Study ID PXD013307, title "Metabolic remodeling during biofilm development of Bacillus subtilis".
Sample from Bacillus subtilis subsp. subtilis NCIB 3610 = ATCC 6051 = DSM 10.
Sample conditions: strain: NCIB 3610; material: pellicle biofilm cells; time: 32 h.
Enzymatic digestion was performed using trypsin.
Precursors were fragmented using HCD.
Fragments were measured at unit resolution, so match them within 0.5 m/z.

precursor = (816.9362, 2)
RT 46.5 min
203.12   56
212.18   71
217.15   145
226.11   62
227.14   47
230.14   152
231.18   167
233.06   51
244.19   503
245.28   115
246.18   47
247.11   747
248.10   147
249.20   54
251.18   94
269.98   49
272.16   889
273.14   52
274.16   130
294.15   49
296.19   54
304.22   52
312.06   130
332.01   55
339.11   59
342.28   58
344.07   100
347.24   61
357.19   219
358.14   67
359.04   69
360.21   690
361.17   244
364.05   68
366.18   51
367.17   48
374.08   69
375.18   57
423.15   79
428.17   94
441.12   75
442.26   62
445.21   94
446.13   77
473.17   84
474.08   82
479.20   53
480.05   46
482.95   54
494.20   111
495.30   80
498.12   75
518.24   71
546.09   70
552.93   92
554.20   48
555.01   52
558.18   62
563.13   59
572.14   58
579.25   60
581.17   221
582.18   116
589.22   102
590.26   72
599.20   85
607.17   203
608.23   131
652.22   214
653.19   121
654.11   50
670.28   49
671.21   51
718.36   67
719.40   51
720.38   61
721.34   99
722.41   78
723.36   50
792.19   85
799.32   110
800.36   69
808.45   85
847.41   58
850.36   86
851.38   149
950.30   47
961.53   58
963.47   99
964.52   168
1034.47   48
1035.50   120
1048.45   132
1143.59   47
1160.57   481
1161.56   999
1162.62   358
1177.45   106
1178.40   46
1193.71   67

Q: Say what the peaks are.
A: 244.19: y2, 357.19: y3, 494.20: y4, 607.17: y5, 850.36: y7, 963.47: y8, 1034.47: y9, 312.06: b3, 441.12: b4, 498.12: b5, 599.20: b6, 670.28: b7, 226.11: y2-H2O, 339.11: y3-H2O, 589.22: y5-H2O, 294.15: b3-H2O, 423.15: b4-H2O, 581.17: b6-H2O, 652.22: b7-H2O, 358.14: y3 isotope

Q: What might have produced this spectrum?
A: [-17.0265]-QISEGTAIQDIHLPK 0.99